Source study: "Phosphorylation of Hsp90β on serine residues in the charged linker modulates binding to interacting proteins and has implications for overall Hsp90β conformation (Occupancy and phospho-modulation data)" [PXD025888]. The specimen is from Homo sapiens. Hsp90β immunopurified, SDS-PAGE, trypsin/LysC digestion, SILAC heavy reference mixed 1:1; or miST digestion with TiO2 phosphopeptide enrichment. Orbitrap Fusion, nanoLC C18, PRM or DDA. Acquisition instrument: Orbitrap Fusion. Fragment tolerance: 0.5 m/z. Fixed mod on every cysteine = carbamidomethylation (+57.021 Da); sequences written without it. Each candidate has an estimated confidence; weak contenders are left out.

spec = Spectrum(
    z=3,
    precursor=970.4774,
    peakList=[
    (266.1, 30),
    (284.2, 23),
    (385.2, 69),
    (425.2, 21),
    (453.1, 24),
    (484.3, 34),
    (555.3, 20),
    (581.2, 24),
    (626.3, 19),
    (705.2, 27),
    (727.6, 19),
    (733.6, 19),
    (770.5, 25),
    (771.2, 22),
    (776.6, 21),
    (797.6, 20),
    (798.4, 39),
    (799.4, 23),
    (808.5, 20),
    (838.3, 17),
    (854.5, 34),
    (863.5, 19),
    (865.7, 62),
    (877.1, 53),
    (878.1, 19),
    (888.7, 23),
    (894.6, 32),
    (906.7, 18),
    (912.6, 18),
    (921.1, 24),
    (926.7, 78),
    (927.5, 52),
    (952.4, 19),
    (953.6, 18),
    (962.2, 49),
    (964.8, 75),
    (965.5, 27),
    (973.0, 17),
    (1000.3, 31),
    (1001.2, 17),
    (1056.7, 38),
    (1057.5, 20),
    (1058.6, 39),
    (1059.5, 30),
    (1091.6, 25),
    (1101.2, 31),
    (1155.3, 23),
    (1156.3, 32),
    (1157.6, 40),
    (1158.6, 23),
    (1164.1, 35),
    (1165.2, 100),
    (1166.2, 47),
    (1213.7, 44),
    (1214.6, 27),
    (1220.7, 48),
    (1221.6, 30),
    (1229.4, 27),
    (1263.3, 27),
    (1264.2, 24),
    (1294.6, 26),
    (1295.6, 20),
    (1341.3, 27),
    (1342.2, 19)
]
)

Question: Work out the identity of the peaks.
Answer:
| m/z | ion |
|---|---|
| 284.2 | y2 |
| 385.2 | y3 |
| 484.3 | y4 |
| 798.4 | y7 |
| 1058.6 | y9 |
| 1157.6 | y10 |
| 1294.6 | y11 |
| 973.0 | y16^2 |
| 1101.2 | y18^2 |
| 1165.2 | y20^2 |
| 1229.4 | y21^2 |
| 865.7 | y22^3 |
| 1341.3 | y23^2 |
| 894.6 | y23^3 |
| 453.1 | b4 |
| 581.2 | b5 |
| 838.3 | b8 |
| 808.5 | b14^2 |
| 877.1 | b15^2 |
| 926.7 | b16^2 |
| 1000.3 | b17^2 |
| 1056.7 | b18^2 |
| 1164.1 | b20^2 |
| 776.6 | b20^3 |
| 1213.7 | b21^2 |
| 1263.3 | b22^2 |
| 266.1 | y2-H2O |
| 425.2 | a4 |
| 964.8 | parent-H2O^3 |
| 799.4 | y7 13C |
| 1059.5 | y9 13C |
| 1158.6 | y10 13C |
| 1295.6 | y11 13C |

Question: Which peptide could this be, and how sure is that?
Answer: MPSHQGAEQQQQQHHVFISQVVTEK[+8.0142]
ID confidence: 0.99
Could also be: none

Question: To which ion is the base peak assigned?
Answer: The peak at m/z 1165.2 is y20^2: the last 20 residues (GAEQQQQQHHVFISQVVTEK), charge 2+.

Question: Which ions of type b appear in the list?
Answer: b4, b5, b8, b14, b15, b16, b17, b18, b20, b21 and b22.

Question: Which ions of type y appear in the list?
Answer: y2, y3, y4, y7, y9, y10, y11, y16, y18, y20, y21, y22 and y23.

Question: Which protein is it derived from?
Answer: Protein transport protein Sec31A (SEC31A, O94979), residues 412 to 436.